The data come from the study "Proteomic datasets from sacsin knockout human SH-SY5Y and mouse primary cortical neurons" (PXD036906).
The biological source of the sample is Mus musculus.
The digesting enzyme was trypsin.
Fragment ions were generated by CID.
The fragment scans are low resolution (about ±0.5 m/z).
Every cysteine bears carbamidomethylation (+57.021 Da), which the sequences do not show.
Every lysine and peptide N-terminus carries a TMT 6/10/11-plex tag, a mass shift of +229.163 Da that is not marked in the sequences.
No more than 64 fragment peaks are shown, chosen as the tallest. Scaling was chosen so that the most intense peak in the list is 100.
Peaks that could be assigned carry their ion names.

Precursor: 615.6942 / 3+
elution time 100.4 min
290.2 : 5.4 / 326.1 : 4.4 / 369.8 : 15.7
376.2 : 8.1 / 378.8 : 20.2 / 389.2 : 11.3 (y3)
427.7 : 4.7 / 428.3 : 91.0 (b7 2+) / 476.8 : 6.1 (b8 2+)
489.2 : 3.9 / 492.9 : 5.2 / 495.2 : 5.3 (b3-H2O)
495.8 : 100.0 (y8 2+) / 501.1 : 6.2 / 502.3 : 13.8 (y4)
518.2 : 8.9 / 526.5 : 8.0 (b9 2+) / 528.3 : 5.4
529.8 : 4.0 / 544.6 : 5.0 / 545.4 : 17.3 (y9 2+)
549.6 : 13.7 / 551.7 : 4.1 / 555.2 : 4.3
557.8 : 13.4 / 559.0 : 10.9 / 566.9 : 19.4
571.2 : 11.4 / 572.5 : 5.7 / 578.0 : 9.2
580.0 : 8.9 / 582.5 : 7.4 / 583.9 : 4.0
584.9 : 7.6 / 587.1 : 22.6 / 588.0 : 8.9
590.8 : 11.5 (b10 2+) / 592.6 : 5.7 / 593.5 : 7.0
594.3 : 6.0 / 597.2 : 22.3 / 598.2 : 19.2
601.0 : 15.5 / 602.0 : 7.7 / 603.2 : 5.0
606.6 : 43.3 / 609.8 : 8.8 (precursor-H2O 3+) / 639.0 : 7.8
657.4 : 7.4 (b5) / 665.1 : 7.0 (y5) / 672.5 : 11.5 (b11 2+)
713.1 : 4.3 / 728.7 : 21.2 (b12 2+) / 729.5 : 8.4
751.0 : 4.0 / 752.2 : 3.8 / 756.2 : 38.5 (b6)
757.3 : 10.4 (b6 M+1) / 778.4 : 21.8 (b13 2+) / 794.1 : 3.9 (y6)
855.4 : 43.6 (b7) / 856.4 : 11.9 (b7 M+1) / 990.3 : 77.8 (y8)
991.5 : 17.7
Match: LGLGSVVPVEYLVDR [99%]
Mods: only the fixed ones
Elemental formula: C82[13C]4H142N19[15N]O24
Cleavages seen: 9 of 14
Protein: Lysine-specific demethylase 3B (Kdm3b, Q6ZPY7)
Taxon: Mus musculus
Stretches of unproven order: L1-S5, D14-R15